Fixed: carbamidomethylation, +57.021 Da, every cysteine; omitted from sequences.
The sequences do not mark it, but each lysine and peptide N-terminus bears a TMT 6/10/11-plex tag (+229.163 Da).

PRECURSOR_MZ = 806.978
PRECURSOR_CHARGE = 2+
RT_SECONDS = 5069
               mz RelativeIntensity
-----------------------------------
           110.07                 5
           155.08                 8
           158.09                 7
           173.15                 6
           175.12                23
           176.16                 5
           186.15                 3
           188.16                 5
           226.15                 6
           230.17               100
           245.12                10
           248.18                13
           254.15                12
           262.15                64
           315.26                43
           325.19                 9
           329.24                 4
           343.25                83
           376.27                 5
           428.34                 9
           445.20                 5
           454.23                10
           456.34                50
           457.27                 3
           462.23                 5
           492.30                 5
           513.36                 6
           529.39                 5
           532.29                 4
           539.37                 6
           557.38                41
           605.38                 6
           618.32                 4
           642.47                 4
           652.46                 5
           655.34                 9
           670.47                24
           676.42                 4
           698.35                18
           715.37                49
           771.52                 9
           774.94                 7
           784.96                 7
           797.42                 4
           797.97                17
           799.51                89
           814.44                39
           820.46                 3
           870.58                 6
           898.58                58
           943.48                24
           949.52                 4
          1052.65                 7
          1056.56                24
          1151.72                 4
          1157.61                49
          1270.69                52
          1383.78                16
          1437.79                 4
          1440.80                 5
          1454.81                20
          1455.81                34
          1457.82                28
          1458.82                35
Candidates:
#1 LLTLEVPGVAESR (0.99)
Molecular formula: C69[13C]4H126N17[15N]O22; Monoisotopic mass: 1611.9399 Da; Backbone bonds with an ion: 11 of 12; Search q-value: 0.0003; Protein match: Putative helicase MOV-10 (Mov10, P23249); Taxon: Mus musculus; Neutral mass: 1611.941 Da; Order taken from the database: A10-E11
Peak identities:
m/z 155.08: int. PG
m/z 158.09: y1-NH3
m/z 175.12: y1
m/z 230.17: whole tag
m/z 245.12: y2-NH3
m/z 254.15: int. VPG
m/z 262.15: y2
m/z 315.26: a1
m/z 325.19: int. PGVA
m/z 343.25: b1
m/z 428.34: a2
m/z 445.20: y4-NH3
m/z 454.23: int. PGVAE
m/z 456.34: b2
m/z 457.27: int. LTLE
m/z 462.23: y4
m/z 529.39: a3
m/z 539.37: b3-H2O
m/z 557.38: b3
m/z 618.32: y6
m/z 642.47: a4
m/z 652.46: b4-H2O
m/z 670.47: b4
m/z 698.35: y7-NH3
m/z 715.37: y7
m/z 771.52: a5
m/z 797.42: y8-NH3
m/z 797.97: precursor-H2O²⁺
m/z 799.51: b5
m/z 814.44: y8
m/z 870.58: a6
m/z 898.58: b6
m/z 943.48: y9
m/z 1052.65: b8
m/z 1056.56: y10
m/z 1151.72: b9
m/z 1157.61: y11
m/z 1270.69: y12

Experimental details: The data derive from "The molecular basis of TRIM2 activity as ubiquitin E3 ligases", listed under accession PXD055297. Species in the dataset: Homo sapiens and Mus musculus. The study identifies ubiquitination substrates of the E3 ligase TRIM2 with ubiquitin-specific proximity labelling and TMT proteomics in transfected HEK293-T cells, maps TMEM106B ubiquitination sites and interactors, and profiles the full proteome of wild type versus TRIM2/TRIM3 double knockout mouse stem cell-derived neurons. The sample: method: TMT isobaric labelling, high pH reversed-phase fractionation, nanoLC-MS/MS DDA; fraction: fraction 3. The sample was digested using trypsin. Fragmentation mode: HCD.